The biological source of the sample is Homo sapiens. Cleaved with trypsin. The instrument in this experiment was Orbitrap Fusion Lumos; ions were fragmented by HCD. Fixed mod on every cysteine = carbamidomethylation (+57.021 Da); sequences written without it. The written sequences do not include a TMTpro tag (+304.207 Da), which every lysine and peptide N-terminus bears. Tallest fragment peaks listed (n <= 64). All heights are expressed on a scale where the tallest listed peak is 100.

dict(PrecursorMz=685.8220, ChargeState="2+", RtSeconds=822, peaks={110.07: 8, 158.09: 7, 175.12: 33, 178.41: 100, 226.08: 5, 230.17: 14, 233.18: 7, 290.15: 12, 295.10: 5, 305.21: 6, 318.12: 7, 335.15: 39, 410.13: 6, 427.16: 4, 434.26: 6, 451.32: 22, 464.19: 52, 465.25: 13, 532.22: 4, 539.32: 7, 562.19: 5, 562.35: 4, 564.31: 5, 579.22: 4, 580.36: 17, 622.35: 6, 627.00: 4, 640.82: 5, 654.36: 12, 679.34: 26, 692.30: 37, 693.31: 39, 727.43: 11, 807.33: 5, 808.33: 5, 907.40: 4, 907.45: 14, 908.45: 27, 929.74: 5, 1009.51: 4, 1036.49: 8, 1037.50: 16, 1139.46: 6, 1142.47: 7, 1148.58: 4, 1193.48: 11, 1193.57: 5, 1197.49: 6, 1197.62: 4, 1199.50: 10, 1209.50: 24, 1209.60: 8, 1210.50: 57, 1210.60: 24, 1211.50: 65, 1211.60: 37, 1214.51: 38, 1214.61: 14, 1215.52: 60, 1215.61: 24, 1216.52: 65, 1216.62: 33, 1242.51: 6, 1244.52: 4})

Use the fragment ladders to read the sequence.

The neutral mass of the precursor (m/z 685.8220, 2+) is 1369.629 Da.

The y series goes from the C-terminus, and its starting value is water plus a proton (19.018):
y1 175.12: +156.10 = R
y2 335.15: +160.03 = C(+57.02)
y3 464.19: +129.04 = E
y4 579.22: +115.03 = D
y5 692.30: +113.08 = L/I
y6 807.33: +115.03 = D
Gap between the last y ion and the whole peptide (MH+): 563.31 = tentatively C(+57.02) + V, or M + Q, after taking off the terminal +304.21, order unknown

Starting from a proton (1.007), the b series reads from the N-terminus:
b1 465.25: +464.24 = C(+57.02) with the terminal +304.21
b2 564.31: +99.06 = V
b3 679.34: +115.03 = D
b5 907.45: +228.11 = tentatively D + L/I, or E + V, or M + P, order unknown
b6 1036.49: +129.04 = E
From the end of the b ladder to the whole peptide (MH+, less water): 316.14 = tentatively C(+57.02) + R, order unknown

The peptide in the match is CVDIDECR, at 1369.629 Da by calculation. Caveat: nothing in these steps tells L from I.

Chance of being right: 99%
Peak annotations:
y1-NH3 158.09
y1 175.12
cleaved tag 305.21
y2-NH3 318.12
y2 335.15
y3 464.19
b1 465.25
y4-NH3 562.19
b2 564.31
y4 579.22
b3 679.34
y5 692.30
y6 807.33
b5 907.45
b6 1036.49